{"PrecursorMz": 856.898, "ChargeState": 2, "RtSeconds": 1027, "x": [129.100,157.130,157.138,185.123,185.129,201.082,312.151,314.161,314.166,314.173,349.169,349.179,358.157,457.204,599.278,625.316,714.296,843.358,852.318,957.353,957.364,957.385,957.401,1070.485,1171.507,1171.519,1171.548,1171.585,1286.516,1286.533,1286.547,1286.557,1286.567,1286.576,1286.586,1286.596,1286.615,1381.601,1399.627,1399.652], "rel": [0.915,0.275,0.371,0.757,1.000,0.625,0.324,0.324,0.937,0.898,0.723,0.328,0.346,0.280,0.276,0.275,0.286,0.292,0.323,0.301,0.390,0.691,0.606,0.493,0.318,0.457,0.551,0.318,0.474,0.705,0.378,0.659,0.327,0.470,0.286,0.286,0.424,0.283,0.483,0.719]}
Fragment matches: a(2) = 157.130, b(2) = 185.129, b(3) = 314.173, y(3) = 349.169, internal ELD = 358.157, y(5) = 599.278, b(6)-H2O = 625.316, y(6) = 714.296, y(7) = 843.358, y(8) = 957.385, y(9) = 1070.485, y(10) = 1171.507, y(11) = 1286.533, y(12)-H2O = 1381.601, y(12) = 1399.627
Proposed sequence: IAELDTLNEDSYKDS, 0.99
Mods: none
Chemical formula: C72H113N17O31
Explained intensity: 38%
Backbone bonds with an ion: 10 of 14
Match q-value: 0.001

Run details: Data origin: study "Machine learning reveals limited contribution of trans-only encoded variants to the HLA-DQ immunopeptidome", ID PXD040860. Sample source (organism): Homo sapiens. Sample conditions: run type: fraction series; strain: IHW09093; material: HLA-homozygous B lymphoblastoid cells; medium: RPMI with 15% fetal bovine serum and sodium pyruvate; extract: HLA-DQ-bound peptides (SPVL3 antibody affinity eluate); fraction: RP-HPLC fraction 20. The peptides went into the measurement without being digested by a protease. Acquisition instrument: TripleTOF 5600.